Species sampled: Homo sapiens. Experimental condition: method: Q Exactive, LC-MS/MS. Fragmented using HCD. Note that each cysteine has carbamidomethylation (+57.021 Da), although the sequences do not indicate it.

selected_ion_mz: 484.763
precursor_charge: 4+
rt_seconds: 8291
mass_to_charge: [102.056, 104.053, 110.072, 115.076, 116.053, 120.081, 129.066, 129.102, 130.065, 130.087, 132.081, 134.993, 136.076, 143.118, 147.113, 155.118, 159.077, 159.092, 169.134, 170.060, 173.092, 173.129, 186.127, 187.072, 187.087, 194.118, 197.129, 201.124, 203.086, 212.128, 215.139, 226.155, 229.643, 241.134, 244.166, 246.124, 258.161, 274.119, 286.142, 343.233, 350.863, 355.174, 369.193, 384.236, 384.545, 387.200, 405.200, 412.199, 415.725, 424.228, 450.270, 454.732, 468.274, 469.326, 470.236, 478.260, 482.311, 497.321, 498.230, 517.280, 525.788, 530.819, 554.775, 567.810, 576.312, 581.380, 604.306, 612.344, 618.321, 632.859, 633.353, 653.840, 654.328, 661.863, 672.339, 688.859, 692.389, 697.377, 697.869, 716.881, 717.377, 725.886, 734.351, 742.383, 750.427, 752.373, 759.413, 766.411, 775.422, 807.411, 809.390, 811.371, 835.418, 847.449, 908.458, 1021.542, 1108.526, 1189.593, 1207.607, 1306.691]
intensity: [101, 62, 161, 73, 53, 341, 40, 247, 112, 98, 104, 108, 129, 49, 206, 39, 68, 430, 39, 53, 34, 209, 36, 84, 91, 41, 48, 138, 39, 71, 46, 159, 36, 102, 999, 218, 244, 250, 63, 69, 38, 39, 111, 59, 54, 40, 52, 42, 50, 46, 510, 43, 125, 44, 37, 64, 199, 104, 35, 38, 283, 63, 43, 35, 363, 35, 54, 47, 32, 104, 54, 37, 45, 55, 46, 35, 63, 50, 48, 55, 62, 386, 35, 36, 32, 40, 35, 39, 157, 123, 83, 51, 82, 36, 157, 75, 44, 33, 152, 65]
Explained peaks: 147.11 y1, 244.17 y2, 343.23 y3, 468.27 y8^2, 525.79 y9^2, 350.86 y9^3, 576.31 y10^2, 384.55 y10^3, 632.86 y11^2, 697.38 y12^2, 725.89 y13^2, 775.42 y14^2, 517.28 y14^3, 201.12 b2, 387.20 b3, 672.34 b6, 129.10 y1-H2O, 130.09 y1-NH3, 226.16 y2-H2O, 688.86 y12-NH3^2, 716.88 y13-H2O^2, 717.38 y13-NH3^2, 766.41 y14-H2O^2, 369.19 b3-H2O, 654.33 b6-H2O, 173.13 a2, 159.08 int GE-CO, 169.13 int VP-CO, 187.07 int GE, 197.13 int VP, 215.14 int LT, 246.12 int SW-CO, 274.12 int SW, 286.14 int VGE, 102.06 E immonium, 110.07 H immonium, 159.09 W immonium
Best hit: LSWVGELTN[Deamidated]GRHEIVPK
Est. probability: 99%
Alternative assignments: none in contention
Modifications: deamidation on N9; Formula: C87H138N24O26; Monoisotopic mass: 1935.0214 Da; Matched intensity: 54%; Stretches of unproven order: L1-S2, G10-I14